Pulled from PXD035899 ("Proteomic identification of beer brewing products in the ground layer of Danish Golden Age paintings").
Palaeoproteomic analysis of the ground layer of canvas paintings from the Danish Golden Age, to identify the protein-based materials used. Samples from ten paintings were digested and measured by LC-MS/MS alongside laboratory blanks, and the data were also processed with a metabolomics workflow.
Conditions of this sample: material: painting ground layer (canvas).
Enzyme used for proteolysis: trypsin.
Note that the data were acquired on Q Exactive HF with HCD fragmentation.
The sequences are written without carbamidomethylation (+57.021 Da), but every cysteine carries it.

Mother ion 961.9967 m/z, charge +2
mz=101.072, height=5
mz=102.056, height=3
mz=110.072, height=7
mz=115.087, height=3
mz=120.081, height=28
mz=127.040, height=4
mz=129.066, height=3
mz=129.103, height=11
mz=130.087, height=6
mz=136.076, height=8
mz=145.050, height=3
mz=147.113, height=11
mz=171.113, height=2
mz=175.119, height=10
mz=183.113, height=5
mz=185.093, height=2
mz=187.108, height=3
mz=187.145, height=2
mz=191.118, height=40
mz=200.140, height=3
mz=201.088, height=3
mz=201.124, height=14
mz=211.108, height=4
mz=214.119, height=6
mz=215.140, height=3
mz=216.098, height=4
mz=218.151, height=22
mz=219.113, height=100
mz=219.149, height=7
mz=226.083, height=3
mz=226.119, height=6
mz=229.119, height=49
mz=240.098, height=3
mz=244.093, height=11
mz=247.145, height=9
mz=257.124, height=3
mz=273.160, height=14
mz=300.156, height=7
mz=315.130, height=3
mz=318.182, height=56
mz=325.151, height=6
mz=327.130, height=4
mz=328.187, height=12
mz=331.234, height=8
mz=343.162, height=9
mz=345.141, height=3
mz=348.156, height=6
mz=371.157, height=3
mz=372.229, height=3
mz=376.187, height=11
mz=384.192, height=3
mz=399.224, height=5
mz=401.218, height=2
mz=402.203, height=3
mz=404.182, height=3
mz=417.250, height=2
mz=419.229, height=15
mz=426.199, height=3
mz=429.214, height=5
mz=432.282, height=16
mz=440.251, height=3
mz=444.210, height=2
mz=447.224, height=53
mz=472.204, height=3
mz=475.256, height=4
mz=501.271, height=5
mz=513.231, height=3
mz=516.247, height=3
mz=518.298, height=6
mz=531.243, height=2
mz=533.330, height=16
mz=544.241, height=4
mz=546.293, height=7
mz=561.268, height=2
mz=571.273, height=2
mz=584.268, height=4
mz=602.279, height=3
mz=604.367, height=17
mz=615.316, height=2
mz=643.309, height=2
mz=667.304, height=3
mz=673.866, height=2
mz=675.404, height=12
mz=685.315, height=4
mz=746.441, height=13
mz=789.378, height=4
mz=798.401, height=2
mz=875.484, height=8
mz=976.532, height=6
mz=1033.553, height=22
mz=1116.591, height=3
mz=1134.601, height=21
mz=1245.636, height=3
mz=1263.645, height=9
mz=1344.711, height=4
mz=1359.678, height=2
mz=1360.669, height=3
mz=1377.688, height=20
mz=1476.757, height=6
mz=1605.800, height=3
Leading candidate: AFVEVNETGTEAAATTIAK - 99%
Modifications: none
Formula: C83H135N21O31
Cleavages seen: 17 of 18
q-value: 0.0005
Measured neutral mass: 1921.979 Da
Identified fragments: 102.056 -> imm. E, 120.081 -> imm. F, 129.103 -> y(1)-H2O, 130.087 -> y(1)-NH3, 147.113 -> y(1), 187.145 -> TI-CO internal, 191.118 -> a(2), 200.140 -> y(2)-H2O, 201.088 -> EA internal, 201.124 -> y(2)-NH3, 211.108 -> VE-H2O internal, 214.119 -> VN internal, 215.140 -> TI internal, 216.098 -> NE-CO internal, 218.151 -> y(2), 219.113 -> b(2), 219.149 -> FV-CO internal, 226.083 -> NE-H2O internal, 229.119 -> VE internal, 244.093 -> NE internal, 247.145 -> FV internal, 318.182 -> b(3), 325.151 -> EVN-H2O internal, 327.130 -> NET-H2O internal, 328.187 -> VEV internal, 331.234 -> y(3), 343.162 -> EVN internal, 345.141 -> NET internal, 376.187 -> FVE internal, 419.229 -> a(4), 429.214 -> b(4)-H2O, 432.282 -> y(4), 444.210 -> VNET internal, 447.224 -> b(4), 472.204 -> EVNE internal, 475.256 -> FVEV internal, 518.298 -> a(5), 533.330 -> y(5), 546.293 -> b(5), 604.367 -> y(6), 643.309 -> b(6)-NH3, 675.404 -> y(7), 746.441 -> y(8), 789.378 -> b(7), 875.484 -> y(9), 976.532 -> y(10), 1033.553 -> y(11), 1116.591 -> y(12)-H2O, 1134.601 -> y(12), 1245.636 -> y(13)-H2O, 1263.645 -> y(13), 1359.678 -> y(14)-H2O, 1360.669 -> y(14)-NH3, 1377.688 -> y(14), 1476.757 -> y(15), 1605.800 -> y(16)